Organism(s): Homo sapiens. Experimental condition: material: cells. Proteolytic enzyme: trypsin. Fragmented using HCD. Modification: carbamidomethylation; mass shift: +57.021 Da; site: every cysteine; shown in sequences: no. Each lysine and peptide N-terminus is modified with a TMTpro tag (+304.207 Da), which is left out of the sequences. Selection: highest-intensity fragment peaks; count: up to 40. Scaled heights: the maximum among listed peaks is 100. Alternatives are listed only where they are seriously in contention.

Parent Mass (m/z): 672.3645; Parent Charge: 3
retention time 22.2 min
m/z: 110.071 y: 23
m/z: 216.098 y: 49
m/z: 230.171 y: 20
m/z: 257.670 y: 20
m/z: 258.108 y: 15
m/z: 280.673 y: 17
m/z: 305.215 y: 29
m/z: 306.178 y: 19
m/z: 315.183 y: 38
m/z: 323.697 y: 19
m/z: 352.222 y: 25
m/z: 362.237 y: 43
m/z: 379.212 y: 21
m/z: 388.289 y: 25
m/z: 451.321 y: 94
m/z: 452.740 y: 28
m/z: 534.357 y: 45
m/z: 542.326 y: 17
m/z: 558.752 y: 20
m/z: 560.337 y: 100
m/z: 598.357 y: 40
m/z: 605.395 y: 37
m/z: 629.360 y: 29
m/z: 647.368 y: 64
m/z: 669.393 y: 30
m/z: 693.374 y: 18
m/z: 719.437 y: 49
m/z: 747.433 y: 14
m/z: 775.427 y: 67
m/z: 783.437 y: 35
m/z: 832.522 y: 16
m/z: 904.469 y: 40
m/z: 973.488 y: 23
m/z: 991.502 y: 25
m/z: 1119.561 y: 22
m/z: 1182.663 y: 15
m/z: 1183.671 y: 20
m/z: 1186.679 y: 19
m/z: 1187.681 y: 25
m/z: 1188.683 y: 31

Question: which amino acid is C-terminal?
K, that is, lysine.

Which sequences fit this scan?
GPTSQESQLNAM[Oxidation]K [0.99]

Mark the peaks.
560.337: b3+, 451.321: y1+, 775.427: b5+, 647.368: b4+, 216.098: int. SQ, 719.437: y4-CH4SO+, 534.357: y2-CH4SO+, 362.237: b1+, 598.357: y2+, 904.469: b6+, 605.395: y3-CH4SO+, 783.437: y4+, 669.393: y3+, 305.215: cleaved tag, 629.360: b4-H2O+, 991.502: b7+, 973.488: b7-H2O+, 1119.561: b8+, 542.326: b3-H2O+, 832.522: y5-CH4SO+, 258.108: int. QE, 747.433: a5+

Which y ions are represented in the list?
y1, y2, y3 and y4.

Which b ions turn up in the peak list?
b1, b3, b4, b5, b6, b7 and b8.

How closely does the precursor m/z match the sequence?
By calculation the m/z is 672.3623, which means an error of +3.3 ppm.